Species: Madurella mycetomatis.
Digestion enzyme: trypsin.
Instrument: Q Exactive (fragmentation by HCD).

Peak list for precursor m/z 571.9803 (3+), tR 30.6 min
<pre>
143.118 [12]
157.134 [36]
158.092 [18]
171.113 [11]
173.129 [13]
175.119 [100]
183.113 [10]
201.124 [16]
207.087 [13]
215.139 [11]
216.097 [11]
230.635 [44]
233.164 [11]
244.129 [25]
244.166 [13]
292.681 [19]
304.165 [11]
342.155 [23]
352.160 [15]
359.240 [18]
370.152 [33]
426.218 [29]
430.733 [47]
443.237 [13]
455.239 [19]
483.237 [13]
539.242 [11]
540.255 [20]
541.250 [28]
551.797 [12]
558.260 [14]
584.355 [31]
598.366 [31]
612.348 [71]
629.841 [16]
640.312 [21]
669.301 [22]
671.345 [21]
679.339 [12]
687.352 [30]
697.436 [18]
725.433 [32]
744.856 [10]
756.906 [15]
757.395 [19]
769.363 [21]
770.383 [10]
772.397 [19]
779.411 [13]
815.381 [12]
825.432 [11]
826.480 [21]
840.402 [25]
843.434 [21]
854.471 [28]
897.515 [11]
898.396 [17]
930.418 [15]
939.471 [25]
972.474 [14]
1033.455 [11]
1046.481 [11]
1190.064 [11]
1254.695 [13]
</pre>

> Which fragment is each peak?
a2	157.134
y1-17	158.092
y1	175.119
int TL	215.139
y3^2	230.635
y2	304.165
y7^2	430.733
y3-17	443.237
y9^2	551.797
y4-17	558.260
a6	584.355
b6	612.348
y11^2	629.841
y5-17	671.345
y12^2	687.352
a7	697.436
b7	725.433
y6-17	772.397
a8	826.480
y7-17	843.434
b8	854.471
y8-17	972.474

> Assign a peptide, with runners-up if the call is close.
1) AIRDGVIEATLDRER, probability 0.99

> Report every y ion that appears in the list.
y1, y2, y3, y7, y9, y11 and y12.